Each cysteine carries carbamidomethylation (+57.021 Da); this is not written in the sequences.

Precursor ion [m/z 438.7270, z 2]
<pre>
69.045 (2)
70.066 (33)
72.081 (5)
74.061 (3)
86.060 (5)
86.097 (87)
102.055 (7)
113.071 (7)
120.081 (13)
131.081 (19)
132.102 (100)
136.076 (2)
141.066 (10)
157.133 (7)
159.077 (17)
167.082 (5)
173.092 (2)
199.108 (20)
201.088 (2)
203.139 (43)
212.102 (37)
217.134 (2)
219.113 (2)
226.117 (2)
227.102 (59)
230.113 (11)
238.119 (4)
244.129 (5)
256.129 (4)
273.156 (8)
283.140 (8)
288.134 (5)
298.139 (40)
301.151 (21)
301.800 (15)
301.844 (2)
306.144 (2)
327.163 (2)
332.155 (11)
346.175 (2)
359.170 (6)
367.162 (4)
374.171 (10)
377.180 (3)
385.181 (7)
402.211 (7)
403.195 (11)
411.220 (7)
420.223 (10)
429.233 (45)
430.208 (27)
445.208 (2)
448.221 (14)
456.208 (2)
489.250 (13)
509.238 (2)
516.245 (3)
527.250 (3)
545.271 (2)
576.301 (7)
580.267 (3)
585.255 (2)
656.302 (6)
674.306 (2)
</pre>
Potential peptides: {"GTAAFPEAL": "99%"}
Formula: C40H61N9O13 | Calculated monoisotopic mass: 875.4389 Da | Mass error: +0.6 ppm | Explained intensity: 82% | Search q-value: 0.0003 | Species: Sordaria macrospora
Annotation:
70.066 → immonium P
74.061 → immonium T
86.097 → immonium L/I
102.055 → immonium E
120.081 → immonium F
131.081 → a2
132.102 → y1
141.066 → b2-H2O
159.077 → b2
173.092 → int(TA)
199.108 → int(PE-CO)
201.088 → int(EA)
203.139 → y2
212.102 → b3-H2O
219.113 → int(AF)
226.117 → int(TAA-H2O)
227.102 → int(PE)
230.113 → b3
244.129 → int(TAA)
273.156 → a4
283.140 → b4-H2O
298.139 → int(PEA)
301.151 → b4
374.171 → int(FPE)
411.220 → y4-H2O
420.223 → a5
429.233 → y4
430.208 → parent-NH3(2+)
445.208 → int(AFPE)
448.221 → b5
545.271 → b6
576.301 → y5
656.302 → b7-H2O
674.306 → b7

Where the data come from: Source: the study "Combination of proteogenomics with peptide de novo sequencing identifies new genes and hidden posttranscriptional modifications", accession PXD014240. The sample under study is from Sordaria macrospora. Conditions of this sample: strain: R19027 (wild type); genotype: wild type; genome: PRJNA391581; material: mycelium; time: 7 days; medium: BMM liquid medium; method: trypsin digestion, pH 8. enzyme=trypsin.